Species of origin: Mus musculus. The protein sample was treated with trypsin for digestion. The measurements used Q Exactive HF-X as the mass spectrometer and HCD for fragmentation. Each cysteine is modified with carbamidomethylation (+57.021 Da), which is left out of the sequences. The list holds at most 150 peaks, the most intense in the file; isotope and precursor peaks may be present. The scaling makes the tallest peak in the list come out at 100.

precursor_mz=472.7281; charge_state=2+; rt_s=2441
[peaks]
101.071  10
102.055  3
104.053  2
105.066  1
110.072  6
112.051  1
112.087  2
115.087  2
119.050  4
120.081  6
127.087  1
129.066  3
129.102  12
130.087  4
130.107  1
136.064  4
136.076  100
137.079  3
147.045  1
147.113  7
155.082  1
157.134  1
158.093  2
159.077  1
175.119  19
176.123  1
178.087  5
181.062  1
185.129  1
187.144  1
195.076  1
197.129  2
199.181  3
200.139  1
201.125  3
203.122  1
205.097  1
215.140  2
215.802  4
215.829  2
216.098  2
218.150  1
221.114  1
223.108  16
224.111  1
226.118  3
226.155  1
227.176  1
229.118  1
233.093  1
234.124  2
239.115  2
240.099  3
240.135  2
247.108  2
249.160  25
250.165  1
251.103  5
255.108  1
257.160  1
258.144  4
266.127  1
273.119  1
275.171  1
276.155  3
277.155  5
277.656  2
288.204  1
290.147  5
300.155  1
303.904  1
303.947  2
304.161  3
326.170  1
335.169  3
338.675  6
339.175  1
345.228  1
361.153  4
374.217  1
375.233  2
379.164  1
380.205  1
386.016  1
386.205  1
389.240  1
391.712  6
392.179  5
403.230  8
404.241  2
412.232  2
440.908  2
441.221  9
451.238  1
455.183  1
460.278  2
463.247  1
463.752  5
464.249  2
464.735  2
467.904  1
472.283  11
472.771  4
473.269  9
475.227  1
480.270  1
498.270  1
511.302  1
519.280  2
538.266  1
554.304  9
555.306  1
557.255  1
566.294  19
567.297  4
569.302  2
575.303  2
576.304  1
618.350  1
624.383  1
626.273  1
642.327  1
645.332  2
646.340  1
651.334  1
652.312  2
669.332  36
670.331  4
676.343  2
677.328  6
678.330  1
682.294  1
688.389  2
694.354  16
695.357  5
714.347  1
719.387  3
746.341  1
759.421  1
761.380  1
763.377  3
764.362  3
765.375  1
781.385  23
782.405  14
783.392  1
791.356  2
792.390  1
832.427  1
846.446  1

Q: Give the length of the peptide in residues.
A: The peptide is 7 residues long.

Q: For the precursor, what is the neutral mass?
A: 943.442 Da, where the mass equals 2 times (m/z − 1.00728).

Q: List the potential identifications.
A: YSQYLDR
ID confidence: secure, 99%

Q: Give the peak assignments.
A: 101.071 -> immonium Q | 112.087 -> immonium R-NH3 | 136.076 -> immonium Y | 137.079 -> immonium Y M+1 | 158.093 -> y1-NH3 | 175.119 -> y1 | 176.123 -> y1 M+1 | 201.125 -> int(LD-CO) | 216.098 -> int(SQ) | 223.108 -> a2 | 224.111 -> a2 M+1 | 229.118 -> int(LD) | 233.093 -> b2-H2O | 249.160 -> int(YL-CO) | 250.165 -> int(YL-CO) M+1 | 251.103 -> b2 | 273.119 -> y2-NH3 | 277.155 -> int(YL) | 290.147 -> y2 | 338.675 -> y5-H2O(2+) | 339.175 -> y5-H2O(2+) M+1 | 361.153 -> b3-H2O | 379.164 -> b3 | 386.205 -> y3-NH3 | 392.179 -> int(YLD) | 403.230 -> y3 | 566.294 -> y4 | 567.297 -> y4 M+1 | 676.343 -> y5-H2O | 677.328 -> y5-NH3 | 678.330 -> y5-NH3 M+1 | 694.354 -> y5 | 695.357 -> y5 M+1 | 763.377 -> y6-H2O | 764.362 -> y6-NH3 | 781.385 -> y6

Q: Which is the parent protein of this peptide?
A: Spliceosome associated factor 3, U4/U6 recycling protein (Sart3, Q9JLI8), residues 351 to 357.